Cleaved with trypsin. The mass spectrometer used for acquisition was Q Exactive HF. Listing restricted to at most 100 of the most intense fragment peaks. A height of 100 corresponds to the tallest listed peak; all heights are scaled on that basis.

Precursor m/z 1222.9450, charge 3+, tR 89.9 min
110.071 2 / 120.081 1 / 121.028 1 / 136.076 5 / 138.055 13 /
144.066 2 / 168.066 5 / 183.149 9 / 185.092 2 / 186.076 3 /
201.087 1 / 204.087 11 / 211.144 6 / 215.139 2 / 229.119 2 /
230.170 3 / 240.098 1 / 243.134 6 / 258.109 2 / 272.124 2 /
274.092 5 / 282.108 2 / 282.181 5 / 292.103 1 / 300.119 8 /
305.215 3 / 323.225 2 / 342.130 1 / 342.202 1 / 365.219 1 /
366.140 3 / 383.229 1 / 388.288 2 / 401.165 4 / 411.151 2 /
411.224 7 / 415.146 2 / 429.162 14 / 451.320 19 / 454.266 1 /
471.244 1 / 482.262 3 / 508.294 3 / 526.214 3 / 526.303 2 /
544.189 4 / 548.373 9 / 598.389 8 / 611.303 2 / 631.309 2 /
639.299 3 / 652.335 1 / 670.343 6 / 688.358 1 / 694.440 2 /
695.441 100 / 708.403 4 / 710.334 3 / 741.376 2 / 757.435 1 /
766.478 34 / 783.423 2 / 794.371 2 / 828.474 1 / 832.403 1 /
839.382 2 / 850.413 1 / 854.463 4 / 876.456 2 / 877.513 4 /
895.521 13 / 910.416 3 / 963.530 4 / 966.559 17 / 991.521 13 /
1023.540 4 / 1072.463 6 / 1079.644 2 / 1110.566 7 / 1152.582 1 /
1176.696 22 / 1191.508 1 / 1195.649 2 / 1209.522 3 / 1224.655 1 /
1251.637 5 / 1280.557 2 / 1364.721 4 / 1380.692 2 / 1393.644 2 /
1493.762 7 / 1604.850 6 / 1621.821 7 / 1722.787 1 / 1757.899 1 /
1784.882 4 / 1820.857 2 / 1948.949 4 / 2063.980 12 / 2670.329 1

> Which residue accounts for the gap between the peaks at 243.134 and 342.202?
That is a gap of 99.068, so it matches valine (V) (residue mass 99.068).

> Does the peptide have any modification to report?
Yes. Modification entry: a TMTpro tag on K29.

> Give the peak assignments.
451.320 y1, 598.389 y2, 695.441 y3, 766.478 y4, 895.521 y5, 966.559 y6, 1079.644 y7, 1176.696 y8, 1604.850 y12, 243.134 b2, 342.202 b3, 471.244 b4, 670.343 b6, 783.423 b7, 854.463 b8, 991.521 b9, 1251.637 b11, 1364.721 b12, 1493.762 b13, 1621.821 b14, 1784.882 b15, 877.513 y5-H2O, 652.335 b6-H2O, 215.139 a2, 963.530 a9, 183.149 internal-PI-CO, 185.092 internal-PS, 201.087 internal-AE, 211.144 internal-PI, 229.119 internal-EV, 240.098 internal-EQ-H2O, 258.109 internal-EQ, 272.124 internal-AEA, 282.108 internal-DPS-H2O, 282.181 internal-PIA, 300.119 internal-DPS, 342.130 internal-DEP, 411.224 internal-EPIA, 415.146 internal-DPSD, 429.162 internal-PSDE, 482.262 internal-PIAEA, 526.214 internal-PSDEP, 631.309 internal-PYLEQ, 639.299 internal-PSDEPI, 794.371 internal-PYLEQY, 110.071 immonium H, 120.081 immonium F, 136.076 immonium Y, 305.215 whole tag

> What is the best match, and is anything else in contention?
IEVEQALAHPYLEQYYDPSDEPIAEAPFK(+304.21) - very strong

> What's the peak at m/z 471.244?
That's b4 at m/z 471.244, in other words the first 4 residues (IEVE), charge 1+.

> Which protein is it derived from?
Mitogen-activated protein kinase 1 (Mapk1, P63086), residues 300 to 328.

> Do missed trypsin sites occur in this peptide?
None present.